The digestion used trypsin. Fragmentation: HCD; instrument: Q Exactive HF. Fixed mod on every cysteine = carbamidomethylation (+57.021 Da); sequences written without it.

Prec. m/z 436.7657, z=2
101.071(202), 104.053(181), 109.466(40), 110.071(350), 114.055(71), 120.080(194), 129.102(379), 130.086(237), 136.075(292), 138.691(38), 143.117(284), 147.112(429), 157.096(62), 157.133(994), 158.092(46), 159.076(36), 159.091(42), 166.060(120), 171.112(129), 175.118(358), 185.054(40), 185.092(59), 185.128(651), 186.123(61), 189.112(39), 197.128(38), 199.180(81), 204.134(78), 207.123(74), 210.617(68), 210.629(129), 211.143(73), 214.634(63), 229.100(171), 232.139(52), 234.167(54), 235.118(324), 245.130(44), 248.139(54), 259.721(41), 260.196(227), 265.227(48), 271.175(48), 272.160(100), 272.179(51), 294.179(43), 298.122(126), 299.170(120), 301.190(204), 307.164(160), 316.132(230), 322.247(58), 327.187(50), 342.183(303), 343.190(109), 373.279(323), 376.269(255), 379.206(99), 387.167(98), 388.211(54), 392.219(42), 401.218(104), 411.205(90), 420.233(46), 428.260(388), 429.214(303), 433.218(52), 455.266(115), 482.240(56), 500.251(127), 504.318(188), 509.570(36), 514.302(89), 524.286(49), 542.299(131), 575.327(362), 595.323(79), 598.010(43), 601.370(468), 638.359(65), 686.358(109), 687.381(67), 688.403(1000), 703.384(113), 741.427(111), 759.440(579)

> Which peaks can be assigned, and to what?
104.053 [M immonium], 129.102 [y(1)-H2O], 130.086 [y(1)-NH3], 147.112 [y(1)], 157.096 [int. SP-CO], 157.133 [a(2)], 159.076 [int. AS], 185.092 [int. SP], 185.128 [b(2)], 229.100 [int. PM], 245.130 [int. ML], 260.196 [y(2)], 272.160 [b(3)], 298.122 [int. SPM-H2O], 301.190 [y(5)^2+], 316.132 [int. SPM], 342.183 [int. PML], 373.279 [y(3)], 387.167 [int. ASPM], 429.214 [int. SPML], 455.266 [int. PMLL], 482.240 [b(5)-H2O], 500.251 [b(5)], 504.318 [y(4)], 595.323 [b(6)-H2O], 601.370 [y(5)], 688.403 [y(6)], 741.427 [y(7)-H2O], 759.440 [y(7)]

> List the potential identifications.
LASPMLLK - 99%

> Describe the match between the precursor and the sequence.
Expected m/z 436.7673; deviation -3.7 ppm.